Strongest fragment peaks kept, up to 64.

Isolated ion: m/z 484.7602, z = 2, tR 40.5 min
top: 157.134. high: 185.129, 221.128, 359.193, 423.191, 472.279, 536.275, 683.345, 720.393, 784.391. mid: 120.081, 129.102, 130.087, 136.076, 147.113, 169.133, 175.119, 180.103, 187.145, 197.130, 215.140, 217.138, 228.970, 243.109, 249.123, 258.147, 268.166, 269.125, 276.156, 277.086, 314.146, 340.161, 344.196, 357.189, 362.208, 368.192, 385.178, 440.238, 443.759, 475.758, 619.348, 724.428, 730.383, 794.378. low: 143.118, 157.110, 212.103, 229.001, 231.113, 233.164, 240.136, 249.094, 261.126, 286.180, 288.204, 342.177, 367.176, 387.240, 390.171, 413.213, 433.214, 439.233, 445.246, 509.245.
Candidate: ALTFLM(ox)EK (99%)
Chemical formula: C44H73N9O13S; Calculated monoisotopic mass: 967.5049 Da; Precursor mass error: +1.0 ppm; Bonds covered: 6 of 7; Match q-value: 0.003; Order not shown by the fragments: A1-L2
Peak identities: imm F = 120.081, y1-H2O = 129.102, y1-NH3 = 130.087, y1 = 147.113, a2 = 157.134, b2 = 185.129, int. LT-CO = 187.145, int. LT-H2O = 197.130, int. LT = 215.140, int. TF-CO = 221.128, int. TF-H2O = 231.113, int. TF = 249.123, y2-H2O = 258.147, int. LM(ox) = 261.126, b3-H2O = 268.166, y2 = 276.156, int. M(ox)E = 277.086, b3 = 286.180, y5²⁺ = 342.177, int. LTF-H2O = 344.196, y3-CH4SO = 359.193, int. LTF = 362.208, int. LM(ox)E = 390.171, y3 = 423.191, y7-H2O²⁺ = 440.238, y4-CH4SO = 472.279, p-H2O²⁺ = 475.758, int. TFLM(ox) = 509.245, y4 = 536.275, y5-CH4SO = 619.348, y5 = 683.345, y6-CH4SO = 720.393, y6 = 784.391

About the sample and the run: Sample details: organism: Metallosphaera javensis; material: whole cells; treatment: none (host monoculture). The digesting enzyme was trypsin. Fragmentation by HCD; spectra measured on Orbitrap Exploris 480.